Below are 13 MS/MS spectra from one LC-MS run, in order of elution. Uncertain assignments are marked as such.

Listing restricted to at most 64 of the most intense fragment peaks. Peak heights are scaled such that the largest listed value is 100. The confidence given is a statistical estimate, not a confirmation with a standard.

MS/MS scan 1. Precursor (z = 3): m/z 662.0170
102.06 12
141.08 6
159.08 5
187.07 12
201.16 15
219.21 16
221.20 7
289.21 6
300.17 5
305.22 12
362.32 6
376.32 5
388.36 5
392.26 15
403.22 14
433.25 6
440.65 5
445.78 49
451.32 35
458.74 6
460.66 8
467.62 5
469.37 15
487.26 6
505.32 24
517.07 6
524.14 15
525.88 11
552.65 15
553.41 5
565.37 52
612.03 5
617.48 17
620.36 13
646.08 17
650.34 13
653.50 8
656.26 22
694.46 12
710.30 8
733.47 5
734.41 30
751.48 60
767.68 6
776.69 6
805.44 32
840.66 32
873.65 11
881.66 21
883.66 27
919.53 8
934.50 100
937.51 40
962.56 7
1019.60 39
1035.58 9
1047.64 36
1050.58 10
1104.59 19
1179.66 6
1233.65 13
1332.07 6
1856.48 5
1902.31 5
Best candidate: [iTRAQ8plex]-SIN[Deamidated]NAELGEGENK[iTRAQ8plex] (strong, 95%)
Theoretical neutral mass: 1983.0370 Da; Matched intensity: 65%; Precursor neutral mass: 1983.029 Da
Fragment ions: 376.32 -> y4++ | 392.26 -> b1+ | 403.22 -> b5++ | 433.25 -> y1-H2O+ | 440.65 -> y5++ | 451.32 -> y1+ | 458.74 -> b6-H2O++ | 467.62 -> b6++ | 469.37 -> y6++ | 487.26 -> b2-H2O+ | 505.32 -> b2+ | 524.14 -> b7++ | 525.88 -> y7++ | 552.65 -> b8++ | 565.37 -> y2+ | 617.48 -> b9++ | 620.36 -> b3+ | 646.08 -> b10++ | 656.26 -> parent-H2O+++ | 694.46 -> y3+ | 710.30 -> b11++ | 733.47 -> y4-H2O+ | 734.41 -> b4+ | 751.48 -> y4+ | 767.68 -> b12++ | 805.44 -> b5+ | 919.53 -> y6-H2O+ | 934.50 -> b6+ | 937.51 -> y6+ | 1047.64 -> b7+ | 1050.58 -> y7+ | 1104.59 -> b8+ | 1179.66 -> y8+ | 1233.65 -> b9+

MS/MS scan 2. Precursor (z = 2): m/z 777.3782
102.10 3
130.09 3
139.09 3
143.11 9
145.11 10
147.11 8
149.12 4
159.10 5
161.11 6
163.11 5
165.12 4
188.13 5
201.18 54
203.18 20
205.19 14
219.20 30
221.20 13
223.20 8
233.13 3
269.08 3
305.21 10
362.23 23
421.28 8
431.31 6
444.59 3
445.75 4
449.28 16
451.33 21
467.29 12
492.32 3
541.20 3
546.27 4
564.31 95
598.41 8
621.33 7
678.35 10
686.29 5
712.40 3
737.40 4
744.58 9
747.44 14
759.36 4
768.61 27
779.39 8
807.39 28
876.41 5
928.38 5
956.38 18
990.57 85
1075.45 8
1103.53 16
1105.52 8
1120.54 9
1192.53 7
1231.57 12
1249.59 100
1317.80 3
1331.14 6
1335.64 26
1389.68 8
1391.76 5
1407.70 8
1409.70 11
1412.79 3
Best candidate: [iTRAQ8plex]-GSN[Deamidated]GGEC[Methylthio]FK[iTRAQ8plex] (very strong, 99%)
Theoretical neutral mass: 1552.7475 Da; Matched intensity: 49%; Precursor neutral mass: 1552.742 Da
Fragment ions: 362.23 -> b1+ | 421.28 -> a2+ | 431.31 -> b2-H2O+ | 449.28 -> b2+ | 451.33 -> y1+ | 467.29 -> y5++ | 546.27 -> b3-H2O+ | 564.31 -> b3+ | 598.41 -> y2+ | 621.33 -> b4+ | 678.35 -> b5+ | 747.44 -> y3+ | 768.61 -> parent-H2O++ | 779.39 -> a6+ | 807.39 -> b6+ | 876.41 -> y4+ | 928.38 -> a7+ | 956.38 -> b7+ | 990.57 -> y6+ | 1075.45 -> a8+ | 1103.53 -> b8+ | 1105.52 -> y7+ | 1192.53 -> y8+

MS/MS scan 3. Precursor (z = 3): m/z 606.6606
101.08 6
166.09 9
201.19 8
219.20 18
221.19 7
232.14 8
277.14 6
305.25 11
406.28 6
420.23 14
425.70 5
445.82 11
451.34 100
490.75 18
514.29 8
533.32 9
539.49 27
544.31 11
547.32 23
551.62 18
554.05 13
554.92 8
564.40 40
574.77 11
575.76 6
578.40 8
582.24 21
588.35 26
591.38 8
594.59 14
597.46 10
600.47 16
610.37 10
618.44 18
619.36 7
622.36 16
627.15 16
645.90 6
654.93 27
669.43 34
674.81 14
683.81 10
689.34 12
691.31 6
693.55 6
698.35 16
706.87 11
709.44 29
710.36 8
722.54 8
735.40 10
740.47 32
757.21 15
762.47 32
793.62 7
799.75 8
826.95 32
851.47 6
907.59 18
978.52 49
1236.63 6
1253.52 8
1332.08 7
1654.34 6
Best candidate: [iTRAQ8plex]-DLSDDQVASMK[iTRAQ8plex] via the M+1 peak (strong, 90%)
Theoretical neutral mass: 1815.9498 Da; Matched intensity: 40%; Source protein: EF-hand domain-containing protein (VitviT2T_002143, A0ABY9BHK5); Protein positions: 4-14; Precursor neutral mass: 1816.960 Da (M+1 peak)
Fragment ions: 420.23 -> b1+ or y5++ | 425.70 -> b5++ | 451.34 -> y1+ | 533.32 -> b2+ | 539.49 -> b7++ | 564.40 -> y2-H2O+ | 574.77 -> b8++ | 600.47 -> parent-H2O+++ | 618.44 -> b9++ | 669.43 -> y3+ | 674.81 -> b10-H2O++ | 683.81 -> b10++ | 722.54 -> y4-H2O+ | 735.40 -> b4+ | 740.47 -> y4+ | 978.52 -> b6+

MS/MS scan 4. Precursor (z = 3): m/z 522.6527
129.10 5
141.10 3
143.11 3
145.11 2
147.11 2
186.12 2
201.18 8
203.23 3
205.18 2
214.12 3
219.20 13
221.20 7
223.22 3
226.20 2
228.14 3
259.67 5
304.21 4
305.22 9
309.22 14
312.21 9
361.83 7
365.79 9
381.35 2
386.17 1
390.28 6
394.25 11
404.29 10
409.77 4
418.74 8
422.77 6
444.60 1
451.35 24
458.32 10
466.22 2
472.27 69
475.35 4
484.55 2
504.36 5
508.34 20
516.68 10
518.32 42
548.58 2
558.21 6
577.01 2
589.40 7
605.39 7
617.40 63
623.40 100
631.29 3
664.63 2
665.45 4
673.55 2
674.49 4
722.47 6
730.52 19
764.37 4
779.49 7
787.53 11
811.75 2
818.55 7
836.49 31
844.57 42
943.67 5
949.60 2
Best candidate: [iTRAQ8plex]-VNVIGGVN[Deamidated]GK[iTRAQ8plex] (very strong, 99%)
Theoretical neutral mass: 1564.9398 Da; Matched intensity: 79%; Precursor neutral mass: 1564.936 Da
Fragment ions: 309.22 -> b3++ | 312.21 -> y3++ | 361.83 -> y4++ | 365.79 -> b4++ | 390.28 -> y5++ | 394.25 -> b5++ | 404.29 -> b1+ | 418.74 -> y6++ | 422.77 -> b6++ | 451.35 -> y1+ | 472.27 -> b7++ | 475.35 -> y7++ | 508.34 -> y2+ | 516.68 -> parent-H2O+++ | 518.32 -> b2+ | 589.40 -> a3+ | 605.39 -> y3-H2O+ | 617.40 -> b3+ | 623.40 -> y3+ | 722.47 -> y4+ | 730.52 -> b4+ | 779.49 -> y5+ | 787.53 -> b5+ | 836.49 -> y6+ | 844.57 -> b6+ | 943.67 -> b7+ | 949.60 -> y7+

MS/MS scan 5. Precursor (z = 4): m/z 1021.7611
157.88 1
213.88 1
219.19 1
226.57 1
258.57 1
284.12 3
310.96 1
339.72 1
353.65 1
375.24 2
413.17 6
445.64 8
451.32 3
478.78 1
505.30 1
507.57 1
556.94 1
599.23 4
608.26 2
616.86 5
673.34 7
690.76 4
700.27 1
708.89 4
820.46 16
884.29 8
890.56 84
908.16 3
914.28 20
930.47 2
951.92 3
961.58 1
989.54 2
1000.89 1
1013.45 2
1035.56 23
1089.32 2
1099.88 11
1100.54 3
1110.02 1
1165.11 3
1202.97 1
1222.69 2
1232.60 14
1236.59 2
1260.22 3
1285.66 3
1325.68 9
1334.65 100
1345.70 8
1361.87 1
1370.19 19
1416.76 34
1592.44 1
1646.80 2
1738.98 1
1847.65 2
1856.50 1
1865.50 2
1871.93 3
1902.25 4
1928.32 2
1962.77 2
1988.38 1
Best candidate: [iTRAQ8plex]-GNWGTPADEIAPENEEPIN[Deamidated]ETEK[iTRAQ8plex]NTSAEK[iTRAQ8plex] (weak, 45%); else [iTRAQ8plex]-GNWGTPADEIAPENEEPINETEK[iTRAQ8plex]N[Deamidated]TSAEK[iTRAQ8plex] (very weak, 35%)
The fragments leave the site open.
Precursor neutral mass: 4083.015 Da
Fragment ions, taking the likeliest candidate: 451.32 -> y1+ | 616.86 -> b9++ | 673.34 -> b10++ | 708.89 -> b11++ | 820.46 -> b5+ | 884.29 -> y18-H2O+++ | 890.56 -> y18+++ | 914.28 -> y19+++ | 1035.56 -> y13++ | 1099.88 -> y14++ | 1232.60 -> b9+ | 1285.66 -> b21++ | 1325.68 -> y18-H2O++ | 1334.65 -> y18++ | 1345.70 -> b10+ | 1370.19 -> y19++ | 1416.76 -> b11+

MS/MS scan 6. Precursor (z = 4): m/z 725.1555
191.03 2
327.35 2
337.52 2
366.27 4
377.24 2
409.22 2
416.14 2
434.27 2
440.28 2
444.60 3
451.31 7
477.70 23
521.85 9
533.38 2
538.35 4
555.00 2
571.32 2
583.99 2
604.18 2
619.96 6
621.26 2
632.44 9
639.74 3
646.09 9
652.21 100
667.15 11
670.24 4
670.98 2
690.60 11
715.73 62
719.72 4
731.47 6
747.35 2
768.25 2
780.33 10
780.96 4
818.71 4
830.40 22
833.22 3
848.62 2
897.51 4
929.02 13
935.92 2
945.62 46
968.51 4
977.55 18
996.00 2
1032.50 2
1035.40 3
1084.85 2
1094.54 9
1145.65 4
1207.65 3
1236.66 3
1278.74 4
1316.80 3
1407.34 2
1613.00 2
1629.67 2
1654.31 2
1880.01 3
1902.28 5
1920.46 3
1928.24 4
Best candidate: [iTRAQ8plex]-VEVVVDPPVTEPPVENQTGRK[iTRAQ8plex] (strong, 90%)
Theoretical neutral mass: 2896.6119 Da; Matched intensity: 44%; Precursor neutral mass: 2896.593 Da; Termini: one end was not made by the enzyme
Fragment ions: 366.27 -> b4++ | 451.31 -> y1+ | 477.70 -> y10+++ | 521.85 -> b7++ | 533.38 -> b2+ | 632.44 -> b3+ | 646.09 -> y15-H2O+++ or y15-NH3+++ | 667.15 -> y9++ | 715.73 -> y10++ | 731.47 -> b4+ | 780.33 -> y11++ | 830.40 -> y12++ or b5+ | 945.62 -> b6+

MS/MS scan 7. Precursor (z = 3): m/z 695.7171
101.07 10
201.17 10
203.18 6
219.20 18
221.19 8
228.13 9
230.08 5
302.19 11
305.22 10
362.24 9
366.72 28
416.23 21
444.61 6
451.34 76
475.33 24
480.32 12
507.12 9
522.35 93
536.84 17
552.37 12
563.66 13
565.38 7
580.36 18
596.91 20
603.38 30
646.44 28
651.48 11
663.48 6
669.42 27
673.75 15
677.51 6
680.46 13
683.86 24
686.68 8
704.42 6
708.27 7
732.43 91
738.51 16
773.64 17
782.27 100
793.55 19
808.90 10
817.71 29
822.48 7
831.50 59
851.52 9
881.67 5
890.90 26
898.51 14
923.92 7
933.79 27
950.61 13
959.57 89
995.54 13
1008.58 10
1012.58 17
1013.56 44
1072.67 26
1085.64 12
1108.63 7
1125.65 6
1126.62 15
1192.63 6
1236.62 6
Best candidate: [iTRAQ8plex]-GLQEVQIN[Deamidated]DNFAK[iTRAQ8plex] (moderate, 80%); else [iTRAQ8plex]-GLQEVQINDNFAK[iTRAQ8plex] via the M+1 peak (very weak, 10%); else [iTRAQ8plex]-GLQEVQINDN[Deamidated]FAK[iTRAQ8plex] (very weak, 5%)
Precursor neutral mass: 2084.129 Da
Fragment ions, taking the likeliest candidate: 302.19 -> b3++ | 362.24 -> b1+ | 366.72 -> b4++ | 416.23 -> b5++ | 451.34 -> y1+ | 475.33 -> b2+ | 480.32 -> b6++ | 522.35 -> y2+ | 536.84 -> b7++ | 603.38 -> b3+ | 669.42 -> y3+ | 677.51 -> y9++ | 704.42 -> a4+ | 732.43 -> b4+ | 773.64 -> b11-H2O++ | 782.27 -> b11++ | 808.90 -> b12-H2O++ | 831.50 -> b5+ | 898.51 -> y5+ | 959.57 -> b6+ | 995.54 -> y6-H2O+ | 1013.56 -> y6+ | 1072.67 -> b7+ | 1108.63 -> y7-H2O+ | 1126.62 -> y7+ | 1236.62 -> y8-H2O+

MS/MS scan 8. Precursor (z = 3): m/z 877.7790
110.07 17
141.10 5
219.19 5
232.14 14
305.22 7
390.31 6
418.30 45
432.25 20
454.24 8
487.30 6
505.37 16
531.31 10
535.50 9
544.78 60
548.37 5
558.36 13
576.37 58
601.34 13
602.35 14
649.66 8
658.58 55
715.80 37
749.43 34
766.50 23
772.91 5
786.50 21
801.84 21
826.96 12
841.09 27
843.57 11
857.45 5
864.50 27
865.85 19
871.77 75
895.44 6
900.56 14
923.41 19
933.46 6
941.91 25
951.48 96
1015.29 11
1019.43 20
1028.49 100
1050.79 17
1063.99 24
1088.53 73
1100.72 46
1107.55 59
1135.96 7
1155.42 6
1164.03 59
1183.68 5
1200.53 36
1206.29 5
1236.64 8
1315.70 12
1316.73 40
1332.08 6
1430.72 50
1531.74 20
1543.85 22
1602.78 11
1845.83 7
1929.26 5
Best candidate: [iTRAQ8plex]-ISAPLGGEATN[Deamidated]NIHSDFAVAEGR (moderate, 75%); else [iTRAQ8plex]-ISAPLGGEATNN[Deamidated]IHSDFAVAEGR (very weak, 25%)
The fragments leave the site open.
Precursor neutral mass: 2630.315 Da
Fragment ions, taking the likeliest candidate: 110.07 -> immonium H | 232.14 -> y2+ | 390.31 -> a1+ | 418.30 -> b1+ | 432.25 -> y4+ | 487.30 -> b2-H2O+ | 505.37 -> b2+ | 531.31 -> y5+ | 544.78 -> y10++ | 548.37 -> a3+ | 558.36 -> b3-H2O+ | 576.37 -> b3+ | 601.34 -> y11++ | 602.35 -> y6+ | 658.58 -> y12++ | 715.80 -> y13++ or b12++ | 749.43 -> y7+ | 766.50 -> y14++ | 772.91 -> b13++ | 786.50 -> b5+ | 801.84 -> y15++ | 841.09 -> b14++ | 843.57 -> b6+ | 857.45 -> y16-H2O++ | 864.50 -> y8+ | 871.77 -> parent-H2O+++ | 900.56 -> b7+ | 923.41 -> y18++ | 941.91 -> b16++ | 951.48 -> y9+ | 1015.29 -> b17++ | 1019.43 -> y20-H2O++ | 1028.49 -> y20++ | 1063.99 -> y21++ | 1088.53 -> y10+ | 1100.72 -> b19++ or b9+ | 1107.55 -> y22++ | 1135.96 -> b20++ | 1200.53 -> b21++ | 1315.70 -> y12+ | 1316.73 -> b11+ | 1430.72 -> y13+ | 1531.74 -> y14+ | 1543.85 -> b13+ | 1602.78 -> y15+ | 1845.83 -> y18+

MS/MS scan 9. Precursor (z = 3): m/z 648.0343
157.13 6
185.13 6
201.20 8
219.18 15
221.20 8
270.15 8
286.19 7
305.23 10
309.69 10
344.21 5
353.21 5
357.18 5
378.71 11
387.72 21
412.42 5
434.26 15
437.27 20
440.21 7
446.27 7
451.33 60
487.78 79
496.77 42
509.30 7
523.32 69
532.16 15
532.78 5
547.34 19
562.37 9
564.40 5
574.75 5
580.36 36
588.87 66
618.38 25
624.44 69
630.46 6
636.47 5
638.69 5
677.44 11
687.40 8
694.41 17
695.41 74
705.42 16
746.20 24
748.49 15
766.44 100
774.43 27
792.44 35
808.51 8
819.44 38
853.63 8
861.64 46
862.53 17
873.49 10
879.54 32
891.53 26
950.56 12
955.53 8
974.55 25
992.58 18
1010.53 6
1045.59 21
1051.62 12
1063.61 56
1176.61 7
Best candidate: [iTRAQ8plex]-EIASSVTAIAN[Deamidated]EK[iTRAQ8plex] (very strong, 98%)
Theoretical neutral mass: 1941.0880 Da; Matched intensity: 76%; Precursor neutral mass: 1941.081 Da
Fragment ions: 309.69 -> b3++ | 353.21 -> b4++ | 434.26 -> b1+ | 437.27 -> b6-H2O++ | 440.21 -> y5++ | 446.27 -> b6++ | 451.33 -> y1+ | 487.78 -> b7-H2O++ | 496.77 -> b7++ | 523.32 -> b8-H2O++ | 532.16 -> b8++ | 547.34 -> b2+ | 562.37 -> y2-H2O+ | 580.36 -> y2+ | 588.87 -> b9++ | 618.38 -> b3+ | 624.44 -> b10++ | 677.44 -> y3-H2O+ or a4+ | 687.40 -> b4-H2O+ | 695.41 -> y3+ | 705.42 -> b4+ | 748.49 -> y4-H2O+ | 766.44 -> y4+ | 774.43 -> b5-H2O+ | 792.44 -> b5+ | 873.49 -> b6-H2O+ | 879.54 -> y5+ | 891.53 -> b6+ | 950.56 -> y6+ | 974.55 -> b7-H2O+ | 992.58 -> b7+ | 1045.59 -> b8-H2O+ | 1051.62 -> y7+ | 1063.61 -> b8+ | 1176.61 -> b9+

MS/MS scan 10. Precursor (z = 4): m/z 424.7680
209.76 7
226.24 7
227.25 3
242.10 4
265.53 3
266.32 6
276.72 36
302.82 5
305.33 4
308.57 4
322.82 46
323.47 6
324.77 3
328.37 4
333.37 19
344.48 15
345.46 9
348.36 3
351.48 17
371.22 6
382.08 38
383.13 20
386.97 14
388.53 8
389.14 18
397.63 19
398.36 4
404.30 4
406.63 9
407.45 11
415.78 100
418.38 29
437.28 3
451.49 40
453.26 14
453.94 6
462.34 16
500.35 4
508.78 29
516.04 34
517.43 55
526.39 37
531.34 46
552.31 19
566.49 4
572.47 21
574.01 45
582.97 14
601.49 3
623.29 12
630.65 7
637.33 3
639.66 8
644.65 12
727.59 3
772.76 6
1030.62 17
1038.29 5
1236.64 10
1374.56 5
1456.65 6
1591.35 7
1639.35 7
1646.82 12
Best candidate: [iTRAQ8plex]-LIIQEELTK[iTRAQ8plex] via the M+1 peak (very strong, 99%)
Theoretical neutral mass: 1694.0439 Da; Matched intensity: 57%; Precursor neutral mass: 1695.043 Da (M+1 peak)
Fragment ions: 226.24 -> y1++ | 276.72 -> y2++ | 322.82 -> b3++ | 333.37 -> y3++ | 386.97 -> b4++ | 397.63 -> y4++ | 418.38 -> b1+ | 451.49 -> b5++ or y1+ | 453.26 -> y5-H2O++ | 462.34 -> y5++ | 516.04 -> b6++ | 517.43 -> y6-H2O++ | 526.39 -> y6++ | 531.34 -> b2+ | 552.31 -> y2+ | 572.47 -> b7++ | 574.01 -> y7-H2O++ | 582.97 -> y7++ | 623.29 -> b8++ | 639.66 -> y8++ | 644.65 -> b3+ | 772.76 -> b4+ | 1030.62 -> b6+

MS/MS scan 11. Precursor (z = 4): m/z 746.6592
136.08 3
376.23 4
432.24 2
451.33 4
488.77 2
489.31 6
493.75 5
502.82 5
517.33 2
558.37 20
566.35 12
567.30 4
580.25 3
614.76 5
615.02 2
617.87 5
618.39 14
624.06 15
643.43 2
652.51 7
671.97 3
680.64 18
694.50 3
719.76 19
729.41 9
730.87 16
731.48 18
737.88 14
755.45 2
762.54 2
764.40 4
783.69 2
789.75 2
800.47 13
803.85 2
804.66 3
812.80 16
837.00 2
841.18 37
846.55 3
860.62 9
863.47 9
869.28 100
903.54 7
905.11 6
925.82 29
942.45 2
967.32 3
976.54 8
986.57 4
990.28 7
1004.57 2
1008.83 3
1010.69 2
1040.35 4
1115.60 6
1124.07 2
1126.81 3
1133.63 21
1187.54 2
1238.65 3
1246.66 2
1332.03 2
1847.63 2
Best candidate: [iTRAQ8plex]-ALELN[Deamidated]GTELGGYTLNVEEAK[iTRAQ8plex]PR (very strong, 98%)
Theoretical neutral mass: 2982.6123 Da; Matched intensity: 56%; Precursor neutral mass: 2982.608 Da
Fragment ions: 136.08 -> immonium Y | 376.23 -> b1+ | 489.31 -> b2+ | 502.82 -> b7++ | 617.87 -> y14+++ | 618.39 -> b3+ | 624.06 -> y8++ or b9++ | 671.97 -> b11-H2O++ | 680.64 -> y9++ or b11++ | 694.50 -> y16+++ | 730.87 -> y10++ | 731.48 -> b4+ | 762.54 -> b12++ | 812.80 -> y11++ or b13++ | 841.18 -> y12++ | 846.55 -> b5+ | 860.62 -> b14-H2O++ or y13-H2O++ | 869.28 -> b14++ or y13++ | 903.54 -> b6+ | 986.57 -> b7-H2O+ | 1004.57 -> b7+ | 1133.63 -> b8+

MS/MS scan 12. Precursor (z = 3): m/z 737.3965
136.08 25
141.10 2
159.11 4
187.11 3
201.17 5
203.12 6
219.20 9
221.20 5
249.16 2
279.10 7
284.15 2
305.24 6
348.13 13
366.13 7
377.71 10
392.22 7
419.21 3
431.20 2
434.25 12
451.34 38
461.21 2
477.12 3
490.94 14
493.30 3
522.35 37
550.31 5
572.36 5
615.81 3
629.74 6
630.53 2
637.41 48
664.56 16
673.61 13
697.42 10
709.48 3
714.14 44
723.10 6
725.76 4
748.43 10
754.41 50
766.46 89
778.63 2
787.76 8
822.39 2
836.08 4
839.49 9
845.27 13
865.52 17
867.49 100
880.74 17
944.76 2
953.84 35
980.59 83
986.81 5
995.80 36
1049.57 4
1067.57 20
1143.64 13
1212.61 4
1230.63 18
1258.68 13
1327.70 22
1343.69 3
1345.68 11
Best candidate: [iTRAQ8plex]-STGFGLIYDSVEN[Deamidated]AK[iTRAQ8plex] (very strong, 99%)
Theoretical neutral mass: 2209.1728 Da; Matched intensity: 82%; Precursor neutral mass: 2209.168 Da
Fragment ions: 136.08 -> immonium Y | 377.71 -> b5++ | 392.22 -> b1+ | 434.25 -> y1-NH3+ or b6++ | 451.34 -> y1+ | 490.94 -> b7++ | 493.30 -> b2+ | 522.35 -> y2+ | 550.31 -> b3+ | 572.36 -> b8++ | 615.81 -> y8++ | 637.41 -> y3+ | 664.56 -> b10-H2O++ | 673.61 -> b10++ | 697.42 -> b4+ | 714.14 -> b11-H2O++ | 723.10 -> b11++ | 748.43 -> y4-H2O+ or y11-H2O++ | 754.41 -> b5+ | 766.46 -> y4+ | 778.63 -> b12-H2O++ | 787.76 -> b12++ | 836.08 -> b13-H2O++ | 839.49 -> a6+ | 845.27 -> b13++ | 865.52 -> y5+ | 867.49 -> b6+ | 880.74 -> b14++ | 980.59 -> b7+ | 1049.57 -> y7-H2O+ | 1067.57 -> y7+ | 1143.64 -> b8+ | 1212.61 -> y8-H2O+ | 1230.63 -> y8+ | 1258.68 -> b9+ | 1327.70 -> b10-H2O+ | 1343.69 -> y9+ | 1345.68 -> b10+

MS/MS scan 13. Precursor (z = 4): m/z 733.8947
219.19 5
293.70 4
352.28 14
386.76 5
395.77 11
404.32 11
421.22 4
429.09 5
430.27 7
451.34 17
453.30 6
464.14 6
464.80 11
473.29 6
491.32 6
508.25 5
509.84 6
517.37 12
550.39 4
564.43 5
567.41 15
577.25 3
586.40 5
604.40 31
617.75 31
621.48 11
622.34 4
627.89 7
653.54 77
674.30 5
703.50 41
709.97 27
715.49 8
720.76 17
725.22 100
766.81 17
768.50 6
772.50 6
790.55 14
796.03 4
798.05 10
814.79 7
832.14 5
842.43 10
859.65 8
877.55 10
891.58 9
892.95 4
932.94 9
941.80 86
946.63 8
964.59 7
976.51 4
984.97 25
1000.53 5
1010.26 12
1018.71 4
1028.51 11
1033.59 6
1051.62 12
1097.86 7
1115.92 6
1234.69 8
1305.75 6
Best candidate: [iTRAQ8plex]-VSLVSSSSPTC[Trioxidation]NLATDLHFGLK[iTRAQ8plex] (strong, 90%)
Theoretical neutral mass: 2931.5473 Da; Matched intensity: 67%; Source protein: Non-classical arabinogalactan protein 31 (VitviT2T_015091, A0ABY9CPI3); Protein positions: 225-246; Precursor neutral mass: 2931.550 Da
Fragment ions: 352.28 -> b4++ | 395.77 -> b5++ | 404.32 -> b1+ | 451.34 -> y1+ | 453.30 -> y5++ | 473.29 -> b2-H2O+ | 491.32 -> b2+ | 509.84 -> y6++ | 564.43 -> y2+ | 567.41 -> y7++ | 586.40 -> b3-H2O+ | 604.40 -> b3+ | 617.75 -> y8++ | 621.48 -> y3+ | 622.34 -> y3+ isotope | 653.54 -> y9++ | 703.50 -> b4+ | 709.97 -> y10++ | 766.81 -> y11++ | 768.50 -> y4+ | 772.50 -> b5-H2O+ | 790.55 -> b5+ | 842.43 -> y12++ | 877.55 -> b6+ | 891.58 -> b15-H2O++ | 892.95 -> y13++ | 941.80 -> y14++ | 946.63 -> b7-H2O+ | 964.59 -> b7+ | 984.97 -> y15++ | 1018.71 -> y6+ | 1028.51 -> y16++ | 1033.59 -> b8-H2O+ | 1051.62 -> b8+ | 1234.69 -> y8+ | 1305.75 -> y9+

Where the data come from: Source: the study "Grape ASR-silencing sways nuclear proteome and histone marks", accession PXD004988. The biological material was derived from Vitis vinifera. Proteins were proteolysed with trypsin. These spectra were measured on LTQ Orbitrap Velos. Fragment masses are of low resolution, good to about 0.5 m/z.